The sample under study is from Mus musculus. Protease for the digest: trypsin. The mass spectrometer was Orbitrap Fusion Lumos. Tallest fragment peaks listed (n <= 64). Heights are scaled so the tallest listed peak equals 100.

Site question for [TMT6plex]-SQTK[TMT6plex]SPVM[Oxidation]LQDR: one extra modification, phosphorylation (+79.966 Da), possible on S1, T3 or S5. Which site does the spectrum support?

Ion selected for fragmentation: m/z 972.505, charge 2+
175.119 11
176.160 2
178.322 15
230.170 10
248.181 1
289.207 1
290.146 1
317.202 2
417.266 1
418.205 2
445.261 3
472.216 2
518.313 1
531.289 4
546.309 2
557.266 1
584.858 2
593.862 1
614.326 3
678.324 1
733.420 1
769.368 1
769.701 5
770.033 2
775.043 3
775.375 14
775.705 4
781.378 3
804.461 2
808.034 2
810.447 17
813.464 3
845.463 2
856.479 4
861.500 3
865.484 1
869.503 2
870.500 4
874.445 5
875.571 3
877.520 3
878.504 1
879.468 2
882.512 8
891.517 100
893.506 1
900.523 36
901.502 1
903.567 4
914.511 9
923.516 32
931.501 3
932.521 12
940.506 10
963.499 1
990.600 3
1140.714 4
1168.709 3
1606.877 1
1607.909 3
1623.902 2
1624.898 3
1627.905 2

The position is S5, as in [TMT6plex]-SQTK[TMT6plex]S[Phospho]PVM[Oxidation]LQDR. A fit to b(3) at 546.309 and b(4) at 903.567 is obtained with S5 and not with T3. The ion evidence from b(1) at 317.202, b(2) at 445.261 and b(4) at 903.567 matches a modified S5 and not a modification on S1.

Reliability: secure, 99%
Matched peaks:
175.119,y(1)
230.170,intact tag
289.207,a(1)
290.146,y(2)
317.202,b(1)
417.266,a(2)
418.205,y(3)
445.261,b(2)
518.313,a(3)
531.289,y(4)
546.309,b(3)
584.858,b(7)-H3PO4^2+
614.326,y(5)-CH4SO
678.324,y(5)
810.447,y(7)-CH4SO
874.445,y(7)
875.571,a(4)
903.567,b(4)
923.516,parent-H3PO4^2+
940.506,parent-CH4SO^2+
963.499,parent-H2O^2+
1168.709,b(7)-H3PO4